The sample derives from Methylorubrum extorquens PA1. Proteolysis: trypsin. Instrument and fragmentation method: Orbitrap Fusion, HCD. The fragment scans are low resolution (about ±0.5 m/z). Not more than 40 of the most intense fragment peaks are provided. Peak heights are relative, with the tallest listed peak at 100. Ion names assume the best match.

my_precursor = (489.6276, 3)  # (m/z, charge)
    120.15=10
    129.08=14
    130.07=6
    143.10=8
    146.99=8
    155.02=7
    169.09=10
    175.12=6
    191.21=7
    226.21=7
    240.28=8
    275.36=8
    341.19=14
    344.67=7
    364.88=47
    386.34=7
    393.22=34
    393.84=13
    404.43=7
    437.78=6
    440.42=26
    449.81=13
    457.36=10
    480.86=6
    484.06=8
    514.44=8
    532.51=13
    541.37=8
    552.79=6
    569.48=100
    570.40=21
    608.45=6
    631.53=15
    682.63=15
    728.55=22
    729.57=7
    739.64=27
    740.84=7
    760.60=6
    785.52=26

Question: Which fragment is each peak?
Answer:
275.36,y(2)
341.19,b(3)
364.88,y(6)++
386.34,y(3)-H2O
393.22,y(7)++
404.43,y(3)
440.42,b(4)
449.81,y(8)++
484.06,p-H2O+++
514.44,y(9)++ or y(4)-H2O
532.51,y(4) or b(10)++
569.48,b(5)
570.40,b(5) iso1
631.53,y(5)
682.63,b(6)
728.55,y(6)
729.57,y(6) iso1
739.64,b(7)
785.52,y(7)

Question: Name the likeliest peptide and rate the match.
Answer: RLAVELGPVQEKK (99%)

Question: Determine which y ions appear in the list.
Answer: y2, y3, y5, y6, y7 and y8.

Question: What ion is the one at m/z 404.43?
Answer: mz=404.43; ion=y(3); description=the last 3 residues (EKK), charge 1+

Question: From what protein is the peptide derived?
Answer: Tat pathway signal protein (KEC54_09290, A0AAX3WJJ4), residues 95 to 107; it is shared, with other genes numbering 2.